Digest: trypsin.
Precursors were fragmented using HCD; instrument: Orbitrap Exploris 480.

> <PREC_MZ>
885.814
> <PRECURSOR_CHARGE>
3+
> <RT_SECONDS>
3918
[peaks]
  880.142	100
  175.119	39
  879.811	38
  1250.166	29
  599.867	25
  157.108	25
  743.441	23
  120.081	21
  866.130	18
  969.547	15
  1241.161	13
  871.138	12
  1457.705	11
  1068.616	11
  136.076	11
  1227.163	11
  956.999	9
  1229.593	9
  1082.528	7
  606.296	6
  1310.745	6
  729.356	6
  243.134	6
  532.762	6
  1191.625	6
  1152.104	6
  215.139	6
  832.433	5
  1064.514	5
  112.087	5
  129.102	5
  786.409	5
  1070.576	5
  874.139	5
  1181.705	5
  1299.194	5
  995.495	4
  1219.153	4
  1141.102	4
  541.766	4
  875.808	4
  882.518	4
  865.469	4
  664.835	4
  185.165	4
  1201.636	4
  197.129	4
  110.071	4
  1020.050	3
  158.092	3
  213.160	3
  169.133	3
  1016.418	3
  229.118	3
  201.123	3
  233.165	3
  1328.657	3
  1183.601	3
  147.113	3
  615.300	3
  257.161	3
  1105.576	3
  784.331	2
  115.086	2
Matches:
  RPVYTGSAYSFVEIVSRPSLATVR (prob. 0.99)
Elemental formula: C120H191N33O35
Calculated monoisotopic mass: 2654.4180 Da
Bonds covered: 16 of 23
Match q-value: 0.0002
Residues whose order the peaks leave open: G6-A8, I14-R17, P18-L20
Peak labels:
* 175.119 = y_1 +R
* 743.441 = y_7
* 599.867 = y_11^2+
* 1020.050 = y_19^2+
* 1070.576 = y_20^2+ +T
* 1152.104 = y_21^2+ +Y
* 1201.636 = y_22^2+ +V
* 1250.166 = y_23^2+ +P
* 832.433 = b_8
* 995.495 = b_9 +Y
* 1082.528 = b_10 +S
* 541.766 = b_10^2+
* 1229.593 = b_11 +F
* 615.300 = b_11^2+
* 1328.657 = b_12 +V
* 664.835 = b_12^2+
* 1457.705 = b_13 +E
* 729.356 = b_13^2+
* 956.999 = b_17^2+
* 1105.576 = b_20^2+ +PSL
* 1141.102 = b_21^2+ +A
* 1191.625 = b_22^2+ +T
* 1241.161 = b_23^2+ +V
* 157.108 = y_1-H2O
* 158.092 = y_1-NH3
* 257.161 = y_2-NH3
* 882.518 = y_8-NH3
* 969.547 = y_9-NH3
* 1068.616 = y_10-NH3
* 1181.705 = y_11-NH3
* 1310.745 = y_12-NH3
* 1064.514 = b_10-H2O
* 532.762 = b_10-H2O^2+
* 606.296 = b_11-H2O^2+
* 879.811 = precursor-H2O^3+
* 880.142 = precursor-NH3^3+
* 169.133 = int. PV-CO
* 185.165 = int. IV-CO
* 197.129 = int. PV
* 201.123 = int. SL
* 213.160 = int. IV
* 215.139 = int. EI-CO
* 229.118 = int. VE
* 243.134 = int. EI
* 112.087 = Imm-R-NH3
* 120.081 = Imm-F
* 136.076 = Imm-Y